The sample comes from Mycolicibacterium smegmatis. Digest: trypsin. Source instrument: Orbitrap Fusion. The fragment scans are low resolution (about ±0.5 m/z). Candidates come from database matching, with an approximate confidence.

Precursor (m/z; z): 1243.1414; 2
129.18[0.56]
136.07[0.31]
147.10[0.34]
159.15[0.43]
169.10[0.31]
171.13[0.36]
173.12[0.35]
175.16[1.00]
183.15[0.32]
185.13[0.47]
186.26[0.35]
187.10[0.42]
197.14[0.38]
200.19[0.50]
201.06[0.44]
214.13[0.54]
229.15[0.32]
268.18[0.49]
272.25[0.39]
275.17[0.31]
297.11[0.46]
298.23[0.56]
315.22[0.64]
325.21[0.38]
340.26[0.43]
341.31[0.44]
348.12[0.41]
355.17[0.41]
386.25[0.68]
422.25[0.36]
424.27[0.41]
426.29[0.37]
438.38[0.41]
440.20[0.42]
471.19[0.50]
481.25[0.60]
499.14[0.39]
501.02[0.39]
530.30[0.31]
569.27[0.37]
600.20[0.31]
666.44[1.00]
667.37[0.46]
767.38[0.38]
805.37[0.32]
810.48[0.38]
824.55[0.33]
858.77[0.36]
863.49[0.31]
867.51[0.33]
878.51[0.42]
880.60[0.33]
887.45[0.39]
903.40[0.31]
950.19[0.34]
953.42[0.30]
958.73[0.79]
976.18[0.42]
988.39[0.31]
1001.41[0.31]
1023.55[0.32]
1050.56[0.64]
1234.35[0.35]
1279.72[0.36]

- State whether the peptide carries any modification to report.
  Yes, list carbamidomethylation on C12.

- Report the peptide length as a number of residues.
  25 residues long.

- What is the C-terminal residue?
  Lysine (K).

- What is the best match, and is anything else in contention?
  AGAGEITEVFAC[Carbamidomethyl]GTAAVITPVSHVK
Estimated confidence: almost certain

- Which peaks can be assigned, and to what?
  b2 or y1-18 129.18
y1 147.10
b3 200.19
b5 386.25
y5 569.27
y6 666.44
y6 M+1 667.37
y7 767.38
b9-18 810.48
y8 880.60
y10 or y20(2+) 1050.56
parent-18(2+) 1234.35
y13 1279.72

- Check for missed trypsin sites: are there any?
  Zero.